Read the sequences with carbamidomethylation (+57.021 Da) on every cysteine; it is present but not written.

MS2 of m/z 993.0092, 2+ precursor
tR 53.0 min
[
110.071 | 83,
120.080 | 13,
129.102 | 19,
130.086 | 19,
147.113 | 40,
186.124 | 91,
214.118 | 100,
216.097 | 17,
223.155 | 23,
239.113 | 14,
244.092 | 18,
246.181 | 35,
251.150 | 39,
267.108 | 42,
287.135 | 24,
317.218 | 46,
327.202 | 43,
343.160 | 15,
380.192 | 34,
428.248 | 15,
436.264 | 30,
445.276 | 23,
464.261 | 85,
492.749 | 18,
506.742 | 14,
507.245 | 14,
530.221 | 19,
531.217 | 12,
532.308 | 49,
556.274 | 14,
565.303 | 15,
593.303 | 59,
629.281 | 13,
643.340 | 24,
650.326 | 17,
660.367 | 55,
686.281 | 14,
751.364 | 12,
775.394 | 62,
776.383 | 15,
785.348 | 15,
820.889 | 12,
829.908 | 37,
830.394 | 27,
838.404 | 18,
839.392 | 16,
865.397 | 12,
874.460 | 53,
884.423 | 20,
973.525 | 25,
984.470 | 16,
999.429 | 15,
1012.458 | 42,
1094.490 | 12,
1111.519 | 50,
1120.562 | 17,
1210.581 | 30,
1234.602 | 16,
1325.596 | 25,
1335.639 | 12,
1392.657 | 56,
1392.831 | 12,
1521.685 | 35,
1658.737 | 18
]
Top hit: NVLHEGTNFVVDQSQAVK [99%]
PTMs: none | Formula: C86H137N25O29 | Calculated monoisotopic mass: 1984.0014 Da | Cleavages seen: 14 of 17
Identified fragments: 147.113 (y1); 246.181 (y2); 317.218 (y3); 445.276 (y4); 532.308 (y5); 660.367 (y6); 775.394 (y7); 874.460 (y8); 973.525 (y9); 829.908 (y15 2+); 214.118 (b2); 327.202 (b3); 464.261 (b4); 593.303 (b5); 650.326 (b6); 506.742 (b9 2+); 556.274 (b10 2+); 129.102 (y1-H2O); 130.086 (y1-NH3); 428.248 (y4-NH3); 643.340 (y6-NH3); 186.124 (a2); 436.264 (a4); 216.097 (TN internal); 223.155 (LH-CO internal); 239.113 (HE-CO internal); 244.092 (DQ internal); 251.150 (LH internal); 267.108 (HE internal); 287.135 (SQA internal); 343.160 (VDQ internal); 380.192 (LHE internal); 110.071 (immonium H); 120.080 (immonium F); 507.245 (b9 2+ M+1)

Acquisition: Material from Homo sapiens was analysed. The sample: clinical group: histologically normal; time: adult; material: ovary; extract: basic reversed-phase peptide fractionation; method: basic reversed-phase fractionation, LTQ Orbitrap Elite; fraction: 11. Spectra were acquired by HCD fragmentation.